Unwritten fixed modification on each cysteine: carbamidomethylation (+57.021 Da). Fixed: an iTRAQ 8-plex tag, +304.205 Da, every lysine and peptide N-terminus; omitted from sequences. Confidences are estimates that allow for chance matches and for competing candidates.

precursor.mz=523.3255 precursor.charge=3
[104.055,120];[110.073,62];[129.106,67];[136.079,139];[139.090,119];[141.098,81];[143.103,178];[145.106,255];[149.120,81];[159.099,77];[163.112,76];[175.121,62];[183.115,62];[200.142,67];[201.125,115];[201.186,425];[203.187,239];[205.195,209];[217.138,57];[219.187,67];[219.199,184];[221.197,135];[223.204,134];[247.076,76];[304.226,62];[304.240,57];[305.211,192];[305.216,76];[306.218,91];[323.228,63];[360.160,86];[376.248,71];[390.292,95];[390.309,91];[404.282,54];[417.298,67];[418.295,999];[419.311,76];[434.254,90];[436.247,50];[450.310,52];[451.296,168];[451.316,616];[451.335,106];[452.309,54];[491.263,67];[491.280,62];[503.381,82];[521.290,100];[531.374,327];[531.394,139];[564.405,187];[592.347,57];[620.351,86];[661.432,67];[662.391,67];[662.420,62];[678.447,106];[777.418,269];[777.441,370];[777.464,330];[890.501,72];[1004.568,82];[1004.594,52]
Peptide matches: {"LLMDINLK": "near certain"}
Mods: only the fixed ones
Elemental formula: C57[13C]14H126N16[15N]2O18S
Monoisotopic mass: 1566.9629 Da
Precursor mass error: -5.2 ppm
Matched intensity: 36%
Bond coverage: 7 of 7
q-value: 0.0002
Protein: Vacuolar protein sorting 13 homolog C (VPS13C, A0ABI7ZRU8)
Location: 1732-1739
Protein's organism: Felis catus
Precursor neutral mass: 1566.955 Da
Order not fixed by the main ion series: none
Annotation: 451.316: y(1), 564.405: y(2), 678.447: y(3), 418.295: b(1), 531.374: b(2), 662.420: b(3), 777.441: b(4), 1004.568: b(6), 390.309: a(1), 503.381: a(2), 104.055: imm(M), 305.211: cleaved tag

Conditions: Origin (species): Felis catus. Sample conditions: time: 7 days post-infection. Protein digestion was performed with trypsin. The instrument in this experiment was TripleTOF 5600.